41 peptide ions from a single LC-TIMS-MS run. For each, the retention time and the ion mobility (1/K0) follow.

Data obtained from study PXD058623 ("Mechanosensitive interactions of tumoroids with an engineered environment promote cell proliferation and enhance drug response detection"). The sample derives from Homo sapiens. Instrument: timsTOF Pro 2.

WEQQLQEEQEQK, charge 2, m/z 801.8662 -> 1/K0 0.980, RT 10.8 min
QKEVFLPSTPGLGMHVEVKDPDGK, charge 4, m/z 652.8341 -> 1/K0 0.912, RT 24.1 min
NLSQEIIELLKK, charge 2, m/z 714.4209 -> 1/K0 1.000, RT 38.3 min
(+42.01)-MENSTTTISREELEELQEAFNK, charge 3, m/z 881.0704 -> 1/K0 1.055, RT 39.9 min
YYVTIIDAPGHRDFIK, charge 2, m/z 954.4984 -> 1/K0 1.148, RT 24.9 min
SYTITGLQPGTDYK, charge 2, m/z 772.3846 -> 1/K0 0.989, RT 23.0 min
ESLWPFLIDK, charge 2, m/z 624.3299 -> 1/K0 0.889, RT 40.5 min
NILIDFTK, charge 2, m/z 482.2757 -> 1/K0 0.803, RT 31.2 min
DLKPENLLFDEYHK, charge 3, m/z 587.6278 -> 1/K0 0.841, RT 28.2 min
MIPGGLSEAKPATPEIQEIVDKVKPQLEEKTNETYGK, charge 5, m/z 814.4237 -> 1/K0 1.029, RT 32.3 min
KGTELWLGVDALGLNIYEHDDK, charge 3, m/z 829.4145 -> 1/K0 1.038, RT 37.1 min
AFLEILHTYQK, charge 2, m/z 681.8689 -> 1/K0 0.979, RT 29.0 min
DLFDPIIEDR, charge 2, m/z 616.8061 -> 1/K0 0.867, RT 34.9 min
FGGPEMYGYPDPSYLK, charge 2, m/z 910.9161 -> 1/K0 1.086, RT 31.3 min
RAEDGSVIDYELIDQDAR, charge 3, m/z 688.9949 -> 1/K0 0.910, RT 26.1 min
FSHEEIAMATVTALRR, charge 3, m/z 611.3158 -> 1/K0 0.887, RT 24.9 min
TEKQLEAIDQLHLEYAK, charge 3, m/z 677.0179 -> 1/K0 0.905, RT 24.5 min
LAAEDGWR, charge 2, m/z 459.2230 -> 1/K0 0.791, RT 13.3 min
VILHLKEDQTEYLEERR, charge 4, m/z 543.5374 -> 1/K0 0.788, RT 18.5 min
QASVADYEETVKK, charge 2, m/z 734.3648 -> 1/K0 0.977, RT 10.3 min
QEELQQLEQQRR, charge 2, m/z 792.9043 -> 1/K0 0.993, RT 11.6 min
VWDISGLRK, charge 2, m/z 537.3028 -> 1/K0 0.852, RT 21.2 min
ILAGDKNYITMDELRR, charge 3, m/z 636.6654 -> 1/K0 0.880, RT 21.7 min
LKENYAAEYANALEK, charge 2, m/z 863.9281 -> 1/K0 1.066, RT 21.4 min
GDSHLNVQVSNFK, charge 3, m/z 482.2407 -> 1/K0 0.781, RT 16.5 min
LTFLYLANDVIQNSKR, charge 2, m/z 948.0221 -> 1/K0 1.174, RT 37.8 min
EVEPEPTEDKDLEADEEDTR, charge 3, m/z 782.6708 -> 1/K0 0.906, RT 12.9 min
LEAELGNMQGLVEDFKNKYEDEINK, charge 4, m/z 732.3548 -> 1/K0 0.893, RT 37.1 min
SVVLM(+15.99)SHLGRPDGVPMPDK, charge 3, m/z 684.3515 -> 1/K0 0.891, RT 19.9 min
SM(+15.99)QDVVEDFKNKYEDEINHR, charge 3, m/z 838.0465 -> 1/K0 0.952, RT 24.0 min
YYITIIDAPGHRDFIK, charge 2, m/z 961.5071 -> 1/K0 1.157, RT 27.6 min
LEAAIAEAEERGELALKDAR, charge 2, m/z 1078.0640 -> 1/K0 1.235, RT 29.3 min
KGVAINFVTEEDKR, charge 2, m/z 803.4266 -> 1/K0 1.051, RT 16.5 min
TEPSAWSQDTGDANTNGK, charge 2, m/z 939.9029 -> 1/K0 1.049, RT 10.5 min
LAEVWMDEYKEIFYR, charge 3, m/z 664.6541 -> 1/K0 0.865, RT 38.0 min
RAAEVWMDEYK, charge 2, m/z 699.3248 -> 1/K0 0.955, RT 19.0 min
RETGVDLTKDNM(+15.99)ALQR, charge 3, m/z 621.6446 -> 1/K0 0.866, RT 9.7 min
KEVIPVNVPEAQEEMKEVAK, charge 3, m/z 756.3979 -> 1/K0 0.960, RT 25.0 min
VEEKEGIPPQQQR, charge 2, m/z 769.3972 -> 1/K0 0.965, RT 5.5 min
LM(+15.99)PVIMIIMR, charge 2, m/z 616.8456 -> 1/K0 0.867, RT 39.4 min
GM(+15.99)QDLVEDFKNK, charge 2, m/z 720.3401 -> 1/K0 0.984, RT 17.2 min